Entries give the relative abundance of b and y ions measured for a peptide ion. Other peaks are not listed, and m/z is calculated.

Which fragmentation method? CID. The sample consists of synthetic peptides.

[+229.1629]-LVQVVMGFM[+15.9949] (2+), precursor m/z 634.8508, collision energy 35
313.122 15 y2
343.254 2 b1
370.143 40 y3
442.323 10 b2
501.184 89 y4
570.381 6 b3
600.252 20 y5
669.450 22 b4
699.320 3 y6
768.518 100 b5
827.379 4 y7
899.559 85 b6
956.580 37 b7
1103.648 50 b8

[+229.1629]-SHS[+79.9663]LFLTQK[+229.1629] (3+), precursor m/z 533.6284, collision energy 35
252.671 6 y2^2
303.195 22 y3^2
311.133 2 b3^2
317.202 2 b1
359.737 13 y4^2
367.675 14 b4^2
376.276 57 y1
433.271 11 y5^2
441.210 83 b5^2
454.261 4 b2
489.813 10 y6^2
497.752 85 b6^2
504.334 72 y2
548.276 9 b7^2
605.382 100 y3
612.305 25 b8^2
621.260 2 b3
718.466 32 y4
734.344 3 b4
865.534 5 y5
881.412 24 b5
994.496 8 b6

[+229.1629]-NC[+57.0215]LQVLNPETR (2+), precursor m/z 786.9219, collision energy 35
276.167 41 y2
344.213 13 b1
502.262 40 y4
504.244 26 b2
615.319 1 y10^2
616.305 30 y5
617.328 27 b3
729.389 37 y6
745.386 57 b4
828.457 31 y7
844.455 55 b5
956.516 34 y8
957.539 70 b6
1069.600 21 y9
1071.582 100 b7
1168.635 1 b8
1229.631 21 y10
1297.677 50 b9
1398.725 8 b10

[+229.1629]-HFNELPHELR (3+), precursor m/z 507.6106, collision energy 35
175.119 2 y1
277.656 14 y4^2
288.203 15 y2
314.674 17 b3^2
326.182 51 y5^2
367.229 7 b1
379.195 87 b4^2
382.724 15 y6^2
417.246 10 y3
435.737 61 b5^2
447.246 2 y7^2
484.264 2 b6^2
514.298 4 b2
552.793 6 b7^2
554.305 13 y4
577.801 4 y9^2
617.314 26 b8^2
628.340 3 b3
651.357 100 y5
673.856 4 b9^2
757.383 26 b4
764.441 3 y6
870.467 21 b5
893.484 1 y7

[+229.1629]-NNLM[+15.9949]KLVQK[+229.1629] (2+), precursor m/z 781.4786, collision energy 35
344.213 6 b1
376.276 48 y1
458.256 100 b2
504.334 86 y2
529.815 4 b7^2
571.340 81 b3
593.844 2 b8^2
603.403 76 y3
609.876 4 y8^2
716.487 52 y4
718.376 1 b4
844.582 2 y5
846.471 33 b5
959.555 52 b6
991.617 53 y6
1058.623 64 b7
1104.701 51 y7
1186.682 38 b8
1218.744 24 y8

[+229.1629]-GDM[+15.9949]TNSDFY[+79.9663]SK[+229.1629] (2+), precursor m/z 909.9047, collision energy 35
287.192 4 b1
376.276 13 y1
402.219 58 b2
463.308 12 y2
549.254 5 b3
650.302 5 b4
706.337 9 y3
764.345 11 b5
851.377 42 b6
853.406 100 y4
966.404 51 b7
968.433 13 y5
1055.465 21 y6
1113.472 6 b8
1169.508 10 y7
1270.555 9 y8
1356.502 5 b9
1417.591 20 y9
1443.534 3 b10
1532.618 2 y10